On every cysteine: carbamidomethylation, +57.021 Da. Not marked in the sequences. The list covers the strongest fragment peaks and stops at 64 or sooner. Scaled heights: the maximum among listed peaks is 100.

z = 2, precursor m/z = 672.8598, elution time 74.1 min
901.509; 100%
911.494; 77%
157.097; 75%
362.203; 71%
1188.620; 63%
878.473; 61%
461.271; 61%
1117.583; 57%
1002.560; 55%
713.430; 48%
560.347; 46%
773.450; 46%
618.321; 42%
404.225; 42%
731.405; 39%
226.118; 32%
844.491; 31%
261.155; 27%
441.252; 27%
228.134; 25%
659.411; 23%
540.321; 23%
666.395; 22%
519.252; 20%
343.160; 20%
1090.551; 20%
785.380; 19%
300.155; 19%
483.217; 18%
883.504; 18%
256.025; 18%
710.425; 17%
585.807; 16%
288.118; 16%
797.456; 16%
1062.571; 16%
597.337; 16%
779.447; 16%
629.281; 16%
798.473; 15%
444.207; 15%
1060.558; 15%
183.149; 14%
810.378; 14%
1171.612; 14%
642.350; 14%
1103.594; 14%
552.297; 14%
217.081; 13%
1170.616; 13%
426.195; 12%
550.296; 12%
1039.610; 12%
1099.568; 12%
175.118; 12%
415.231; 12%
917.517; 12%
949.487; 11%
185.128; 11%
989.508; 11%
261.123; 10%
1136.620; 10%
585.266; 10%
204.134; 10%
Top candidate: (carb)-IADTGANVVVTGGK, 99%
Modified residues: carbamylation on the N-terminus; Monoisotopic mass: 1343.7045 Da; Mass error: +0.4 ppm; Matched intensity: 50%; Bond coverage: 12 of 13; Protein: T-complex protein 1 subunit theta (CCT8, P50990); Residues: 283-296; Taxon: Homo sapiens
Annotated peaks: {"157.097": "b1", "204.134": "y2", "217.081": "internal DT", "228.134": "b2", "261.155": "y3", "288.118": "internal ADT", "343.160": "b3", "362.203": "y4", "426.195": "b4-H2O", "444.207": "b4", "461.271": "y5", "483.217": "b5-H2O", "550.296": "y12-H2O^2+", "585.807": "y13-H2O^2+", "659.411": "y7", "773.450": "y8", "785.380": "b8", "844.491": "y9", "883.504": "y10-H2O", "901.509": "y10", "1002.560": "y11", "1099.568": "y12-H2O", "1117.583": "y12", "1170.616": "y13-H2O", "1171.612": "y13-H2O M+1", "1188.620": "y13"}

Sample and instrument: The sample was prepared from Homo sapiens. Precursors were fragmented using HCD.